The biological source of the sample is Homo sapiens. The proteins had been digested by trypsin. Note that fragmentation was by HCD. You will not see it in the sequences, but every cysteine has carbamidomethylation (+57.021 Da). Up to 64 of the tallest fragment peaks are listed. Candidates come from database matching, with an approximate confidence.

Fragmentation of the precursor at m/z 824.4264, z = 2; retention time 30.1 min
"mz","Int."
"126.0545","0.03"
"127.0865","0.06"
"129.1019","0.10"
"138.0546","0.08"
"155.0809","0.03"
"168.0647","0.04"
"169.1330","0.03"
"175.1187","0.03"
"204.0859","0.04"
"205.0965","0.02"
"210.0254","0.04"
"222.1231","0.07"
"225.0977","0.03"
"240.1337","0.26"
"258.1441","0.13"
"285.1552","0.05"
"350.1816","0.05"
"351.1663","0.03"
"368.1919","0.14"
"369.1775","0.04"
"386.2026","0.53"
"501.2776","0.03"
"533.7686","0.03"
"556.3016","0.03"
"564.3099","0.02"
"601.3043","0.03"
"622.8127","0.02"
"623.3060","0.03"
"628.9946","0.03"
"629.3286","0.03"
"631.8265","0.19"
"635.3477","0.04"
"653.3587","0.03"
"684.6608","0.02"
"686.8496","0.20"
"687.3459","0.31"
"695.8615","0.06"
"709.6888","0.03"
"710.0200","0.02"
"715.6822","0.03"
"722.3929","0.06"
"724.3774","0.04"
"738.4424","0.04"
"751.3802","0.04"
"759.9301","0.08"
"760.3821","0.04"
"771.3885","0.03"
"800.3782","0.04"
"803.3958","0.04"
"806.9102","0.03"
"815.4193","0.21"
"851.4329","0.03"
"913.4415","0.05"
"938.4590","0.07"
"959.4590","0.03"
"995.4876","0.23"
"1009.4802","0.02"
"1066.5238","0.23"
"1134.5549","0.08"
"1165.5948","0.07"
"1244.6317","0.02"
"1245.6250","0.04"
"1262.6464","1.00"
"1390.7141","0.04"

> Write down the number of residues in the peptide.
Its length is 15 residues.

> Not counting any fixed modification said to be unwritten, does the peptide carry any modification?
The answer is no.

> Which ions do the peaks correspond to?
129.1019 y1-H2O; 240.1337 b2-H2O; 258.1441 b2; 368.1919 b3-H2O; 369.1775 b3-NH3; 386.2026 b3; 533.7686 y10^2; 564.3099 b5-H2O; 631.8265 y12^2; 635.3477 b6-H2O; 653.3587 b6; 686.8496 y13-H2O^2; 687.3459 y13-NH3^2; 695.8615 y13^2; 722.3929 y6; 815.4193 precursor-H2O^2; 851.4329 y7; 938.4590 y8; 995.4876 y9; 1066.5238 y10; 1165.5948 y11; 1244.6317 y12-H2O; 1245.6250 y12-NH3; 1262.6464 y12; 1390.7141 y13

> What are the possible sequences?
EKQPVAGSEGAQYRK
Confidence in the match: 99%
Next best: none found

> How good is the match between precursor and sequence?
The mass error is +0.4 ppm, as the calculated m/z is 824.4261.

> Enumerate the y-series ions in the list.
y6, y7, y8, y9, y10, y11, y12 and y13.

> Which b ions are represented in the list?
b2, b3 and b6.